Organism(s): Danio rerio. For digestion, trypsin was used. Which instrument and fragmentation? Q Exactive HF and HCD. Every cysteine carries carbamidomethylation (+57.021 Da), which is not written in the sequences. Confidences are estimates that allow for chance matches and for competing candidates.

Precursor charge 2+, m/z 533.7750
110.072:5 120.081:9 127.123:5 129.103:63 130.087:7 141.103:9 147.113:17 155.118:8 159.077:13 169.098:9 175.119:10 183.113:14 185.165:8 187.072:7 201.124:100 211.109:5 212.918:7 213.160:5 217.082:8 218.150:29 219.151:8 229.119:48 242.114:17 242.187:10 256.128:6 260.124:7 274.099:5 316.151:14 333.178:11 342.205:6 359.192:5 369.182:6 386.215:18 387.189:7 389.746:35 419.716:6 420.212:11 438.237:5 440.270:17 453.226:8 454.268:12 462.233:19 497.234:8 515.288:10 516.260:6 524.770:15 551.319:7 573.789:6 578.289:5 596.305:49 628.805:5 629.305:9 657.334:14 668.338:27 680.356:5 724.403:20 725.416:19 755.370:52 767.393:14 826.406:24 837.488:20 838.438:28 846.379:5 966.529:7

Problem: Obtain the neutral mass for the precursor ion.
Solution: 1065.535 Da; that is (m/z − 1.00728) times 2.

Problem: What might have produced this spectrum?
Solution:
1) EVASEFKEK | 99%

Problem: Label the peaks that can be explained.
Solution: 120.081 = F immonium, 129.103 = y1-H2O, 130.087 = y1-NH3, 147.113 = y1, 201.124 = a2, 211.109 = b2-H2O, 229.119 = b2, 359.192 = a4, 369.182 = b4-H2O, 387.189 = b4, 419.716 = y7++, 524.770 = prec-H2O++, 551.319 = y4, 680.356 = y5, 767.393 = y6, 838.438 = y7

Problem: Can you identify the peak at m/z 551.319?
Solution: Assignment for m/z 551.319: y4, i.e. the last 4 residues (FKEK), charge 1+.

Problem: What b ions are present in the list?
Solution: b2 and b4.

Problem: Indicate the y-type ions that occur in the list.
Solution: y1, y4, y5, y6 and y7.